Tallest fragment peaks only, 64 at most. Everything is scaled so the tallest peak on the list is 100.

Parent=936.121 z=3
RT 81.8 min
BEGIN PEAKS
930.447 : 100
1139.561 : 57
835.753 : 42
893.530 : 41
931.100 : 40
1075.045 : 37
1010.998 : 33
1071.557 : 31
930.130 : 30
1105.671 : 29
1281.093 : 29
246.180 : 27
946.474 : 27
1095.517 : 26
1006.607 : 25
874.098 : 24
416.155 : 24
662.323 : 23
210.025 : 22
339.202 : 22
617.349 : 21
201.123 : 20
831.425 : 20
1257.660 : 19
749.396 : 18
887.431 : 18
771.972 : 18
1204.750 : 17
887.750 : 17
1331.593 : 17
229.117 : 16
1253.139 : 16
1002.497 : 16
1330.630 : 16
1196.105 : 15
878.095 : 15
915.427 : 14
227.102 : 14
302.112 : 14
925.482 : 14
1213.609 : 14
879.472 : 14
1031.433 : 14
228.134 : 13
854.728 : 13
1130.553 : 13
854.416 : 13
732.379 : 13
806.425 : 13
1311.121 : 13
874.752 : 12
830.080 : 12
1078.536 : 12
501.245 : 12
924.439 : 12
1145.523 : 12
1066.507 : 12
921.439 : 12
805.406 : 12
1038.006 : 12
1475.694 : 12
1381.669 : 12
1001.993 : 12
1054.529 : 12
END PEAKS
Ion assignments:
  246.180 y2+ +VK
  617.349 y5+ +LEE
  732.379 y6+ +D
  1078.536 y9+ +MSK
  831.425 y14++
  946.474 y16++ +TE
  1010.998 y17++ +E
  1075.045 y18++ +K
  1139.561 y19++ +E
  1196.105 y20++ +L
  1253.139 y21++ +N
  835.753 y21+++
  874.098 y22+++ +D
  302.112 b2+ +WD
  416.155 b3+ +N
  915.427 b7+
  1145.523 b9+ +TE
  930.447 b15++
  1038.006 b17++ +SK
  1095.517 b18++ +D
  1281.093 b21++ +LEE
  1330.630 b22++ +V
  887.431 y15-NH3++
  1001.993 y17-H2O++
  1002.497 y17-NH3++
  1130.553 y19-H2O++
  921.439 b15-H2O++
  930.130 parent-H2O+++
  201.123 int(DL-CO)
  228.134 int(NL)
  229.117 int(DL)
First choice: WDNLEKETEGLRQEMSKDLEEVK
Match confidence: almost certain
Alternatives: none found
Elemental formula: C119H192N32O44S | Explained intensity: 56% | Bond coverage: 14 of 22 | Neutral mass: 2805.341 Da | Order not fixed by the main ion series: T8-E9, G10-E14, S16-K17, L19-E21

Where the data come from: organism=Homo sapiens. Experimental condition: material: lung tissue; clinical group: adjacent non-malignant lung tissue; method: nanoLC-MS/MS, Q Exactive Plus, data-dependent, label-free. The fragmentation method was HCD.